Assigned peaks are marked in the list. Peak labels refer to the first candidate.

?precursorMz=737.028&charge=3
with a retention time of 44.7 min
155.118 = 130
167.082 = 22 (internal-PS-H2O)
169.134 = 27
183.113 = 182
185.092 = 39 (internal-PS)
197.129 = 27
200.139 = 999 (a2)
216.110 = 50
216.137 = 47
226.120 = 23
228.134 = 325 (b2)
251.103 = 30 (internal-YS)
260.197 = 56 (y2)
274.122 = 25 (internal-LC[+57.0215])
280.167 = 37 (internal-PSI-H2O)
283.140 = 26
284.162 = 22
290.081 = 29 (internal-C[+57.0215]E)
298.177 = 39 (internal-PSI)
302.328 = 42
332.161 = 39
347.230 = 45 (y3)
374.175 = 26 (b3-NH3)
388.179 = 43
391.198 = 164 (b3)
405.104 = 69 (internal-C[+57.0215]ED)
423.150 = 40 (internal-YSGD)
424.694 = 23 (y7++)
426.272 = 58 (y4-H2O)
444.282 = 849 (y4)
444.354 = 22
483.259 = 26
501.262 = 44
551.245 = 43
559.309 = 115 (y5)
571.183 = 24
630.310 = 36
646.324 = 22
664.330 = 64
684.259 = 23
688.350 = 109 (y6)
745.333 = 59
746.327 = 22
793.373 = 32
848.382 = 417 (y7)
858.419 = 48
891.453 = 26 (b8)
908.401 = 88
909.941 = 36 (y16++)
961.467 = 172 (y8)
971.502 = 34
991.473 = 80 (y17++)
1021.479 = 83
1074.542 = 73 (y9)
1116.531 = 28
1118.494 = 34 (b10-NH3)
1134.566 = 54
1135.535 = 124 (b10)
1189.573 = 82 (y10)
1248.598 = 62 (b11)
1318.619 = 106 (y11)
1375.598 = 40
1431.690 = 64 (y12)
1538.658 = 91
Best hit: NLYSGDKIEDLLC[+57.0215]EDPSIK
Match probability: 0.99
Chemical formula: C95H153N23O35S | Share of listed intensity explained: 74% | Cleavages seen: 13 of 18 | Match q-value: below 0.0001 | Protein: Dynamin GTPase (QR46_4229, A0A132NNZ5) | Species: Giardia duodenalis | Order not shown by the fragments: N1-L2, S4-K7, I18-K19

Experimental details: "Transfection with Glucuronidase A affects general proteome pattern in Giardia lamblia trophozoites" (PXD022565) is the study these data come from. Species sampled: Giardia duodenalis assemblage B. Sample details: strain: WBC6; material: trophozoites; genotype: wild type (untransfected); medium: modified TYI-S-33. enzyme=trypsin. Fragmentation by HCD; spectra measured on Q Exactive HF.